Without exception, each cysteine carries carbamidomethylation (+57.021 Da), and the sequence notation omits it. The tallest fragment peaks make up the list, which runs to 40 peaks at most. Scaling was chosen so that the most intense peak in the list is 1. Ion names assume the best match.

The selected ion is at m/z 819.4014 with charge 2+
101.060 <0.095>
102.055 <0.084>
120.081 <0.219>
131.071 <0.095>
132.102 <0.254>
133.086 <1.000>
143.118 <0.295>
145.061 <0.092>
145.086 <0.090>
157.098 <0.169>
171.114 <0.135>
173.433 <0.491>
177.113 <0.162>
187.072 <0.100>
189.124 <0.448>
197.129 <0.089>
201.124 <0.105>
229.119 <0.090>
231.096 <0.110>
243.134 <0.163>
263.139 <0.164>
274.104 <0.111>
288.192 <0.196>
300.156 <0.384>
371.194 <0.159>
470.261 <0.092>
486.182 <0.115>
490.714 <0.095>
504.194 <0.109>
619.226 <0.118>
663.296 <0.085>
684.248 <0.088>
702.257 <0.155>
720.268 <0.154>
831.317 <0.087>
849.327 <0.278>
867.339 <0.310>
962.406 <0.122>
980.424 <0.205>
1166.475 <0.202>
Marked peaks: 189.124 (y2); 300.156 (internal IAD); 867.339 (b8); 849.327 (b8-H2O); 132.102 (y1); 120.081 (F immonium); 980.424 (b9); 288.192 (y3); 157.098 (internal VG); 371.194 (internal ADLA); 702.257 (b7-H2O); 720.268 (b7); 171.114 (y2-H2O); 962.406 (b9-H2O); 619.226 (b6); 486.182 (b5-H2O); 274.104 (b3); 231.096 (internal ET); 504.194 (b5); 201.124 (internal DL-CO); 187.072 (internal GE); 145.061 (b2); 229.119 (internal DL); 102.055 (E immonium)
Best match: SGETEDTFIADLAVGL
ID confidence: 99%
Lower-ranked matches: none in contention
Modified residues: none; Chemical formula: C71H112N16O28; Theoretical neutral mass: 1636.7832 Da; Cleavages seen: 10 of 15; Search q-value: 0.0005; Residues the ladder does not order: S1-G2, T4-E5, A10-A13

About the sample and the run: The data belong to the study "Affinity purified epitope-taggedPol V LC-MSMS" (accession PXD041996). Source organism: Arabidopsis thaliana. Sample conditions: strain: T87 cell line; material: cultured cells; genotype: stably expressing 3xFLAG-10xHis-NRPE1 and GFP; extract: anti-FLAG affinity purified Pol V complex; medium: JPL3 medium. Proteins were proteolysed with trypsin. Which instrument and fragmentation? Q Exactive and HCD.